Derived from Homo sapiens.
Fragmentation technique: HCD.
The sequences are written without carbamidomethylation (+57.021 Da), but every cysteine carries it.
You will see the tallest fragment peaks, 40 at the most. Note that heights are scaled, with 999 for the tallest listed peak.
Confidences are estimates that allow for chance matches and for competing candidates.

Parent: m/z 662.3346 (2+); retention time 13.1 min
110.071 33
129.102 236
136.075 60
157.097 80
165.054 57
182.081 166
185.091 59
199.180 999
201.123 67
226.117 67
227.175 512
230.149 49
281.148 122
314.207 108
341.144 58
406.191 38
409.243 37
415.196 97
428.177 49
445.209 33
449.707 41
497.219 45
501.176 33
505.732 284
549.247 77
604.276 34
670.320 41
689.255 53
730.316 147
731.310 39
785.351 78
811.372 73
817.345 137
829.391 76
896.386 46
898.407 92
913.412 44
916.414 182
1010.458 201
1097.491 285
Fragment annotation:
136.075,immonium Y
157.097,int SP-CO
182.081,y1
185.091,int SP
199.180,a2
201.123,int IS
226.117,int PQ
227.175,b2
230.149,int TK
281.148,y2
314.207,b3
341.144,int PQD
409.243,y3
428.177,int SPQD
497.219,y8-NH3^2+
501.176,int PQDC
505.732,y8^2+
549.247,y9^2+
670.320,y5
730.316,int PQDCTK
785.351,y6
896.386,y7-NH3
913.412,y7
1010.458,y8
1097.491,y9
First choice: LISPQDCTKVY (99%)
Calculated monoisotopic mass: 1322.6540 Da
Backbone bonds with an ion: 8 of 10
Taxon: Homo sapiens
Order not shown by the fragments: C7-T8